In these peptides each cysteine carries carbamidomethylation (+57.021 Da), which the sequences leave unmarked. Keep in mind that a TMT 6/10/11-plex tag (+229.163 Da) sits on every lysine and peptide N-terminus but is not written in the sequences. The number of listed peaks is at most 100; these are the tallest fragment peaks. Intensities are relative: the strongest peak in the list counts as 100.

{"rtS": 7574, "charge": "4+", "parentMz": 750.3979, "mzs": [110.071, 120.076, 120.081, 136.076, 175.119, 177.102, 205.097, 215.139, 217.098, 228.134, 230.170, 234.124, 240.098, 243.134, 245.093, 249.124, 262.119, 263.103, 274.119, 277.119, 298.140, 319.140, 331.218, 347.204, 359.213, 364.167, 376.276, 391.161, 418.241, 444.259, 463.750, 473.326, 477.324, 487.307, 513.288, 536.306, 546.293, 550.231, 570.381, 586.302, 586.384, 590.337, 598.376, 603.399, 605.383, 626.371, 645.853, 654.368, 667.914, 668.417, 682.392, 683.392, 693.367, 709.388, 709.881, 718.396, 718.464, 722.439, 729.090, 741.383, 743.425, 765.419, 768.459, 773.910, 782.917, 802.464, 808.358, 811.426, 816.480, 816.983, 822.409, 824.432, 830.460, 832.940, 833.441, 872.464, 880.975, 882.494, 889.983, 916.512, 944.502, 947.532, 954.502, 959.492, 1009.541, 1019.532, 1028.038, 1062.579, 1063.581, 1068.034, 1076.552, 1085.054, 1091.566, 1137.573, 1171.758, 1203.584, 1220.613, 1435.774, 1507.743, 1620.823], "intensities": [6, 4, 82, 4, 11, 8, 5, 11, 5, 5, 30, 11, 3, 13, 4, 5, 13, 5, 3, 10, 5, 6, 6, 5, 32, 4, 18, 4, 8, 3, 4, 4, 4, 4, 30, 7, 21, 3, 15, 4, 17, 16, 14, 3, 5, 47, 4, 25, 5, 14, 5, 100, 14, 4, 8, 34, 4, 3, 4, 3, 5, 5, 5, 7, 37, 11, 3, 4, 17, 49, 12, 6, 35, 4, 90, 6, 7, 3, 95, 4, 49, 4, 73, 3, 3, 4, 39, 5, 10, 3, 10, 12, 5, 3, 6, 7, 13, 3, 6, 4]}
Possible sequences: {"EPGLGFNFELTEQQKEFQATAR": "99%"}
PTMs: only the fixed ones; Elemental formula: C129[13C]8H210N32[15N]2O41; Monoisotopic mass: 2997.5602 Da; Matched intensity: 78%; Cleavages seen: 18 of 21; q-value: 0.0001; Source protein: Medium-chain specific acyl-CoA dehydrogenase, mitochondrial (ALDH1A3, A0ABI7Y1A1); Residues: 92-113; Precursor neutral mass: 2997.562 Da
Explained peaks: 120.081 imm F, 175.119 y1, 177.102 internal-GF-CO, 205.097 internal-GF, 215.139 internal-LT, 228.134 internal-GLG, 230.170 cleaved tag, 234.124 internal-FN-CO, 243.134 internal-EL, 249.124 internal-FE-CO, 262.119 internal-FN, 277.119 internal-FE, 319.140 internal-GFN, 331.218 a1, 347.204 y3, 359.213 b1, 391.161 internal-NFE, 418.241 y4, 487.307 internal-KE, 513.288 b3, 586.302 internal-PGLGFN, 590.337 y8++, 598.376 a4, 626.371 b4, 645.853 y9-NH3++, 654.368 y9++, 683.392 b5, 693.367 y6, 709.388 y10-H2O++, 709.881 y10-NH3++, 718.396 y10++, 743.425 internal-EQQK, 773.910 y11-H2O++, 782.917 y11++, 802.464 a6, 822.409 y7, 824.432 y12-H2O++, 830.460 b6, 833.441 y12++, 880.975 y13-H2O++, 889.983 y13++, 916.512 a7, 944.502 b7, 954.502 y14++, 1019.532 y15-NH3++, 1028.038 y15++, 1063.581 a8, 1076.552 y16-NH3++, 1085.054 y16++, 1091.566 b8, 1203.584 b9-NH3, 1220.613 b9, 1435.774 y10

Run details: The sample was obtained from Felis catus. Sample details: material: kidney medulla. enzyme=trypsin. The measurements were made on Orbitrap Fusion Lumos.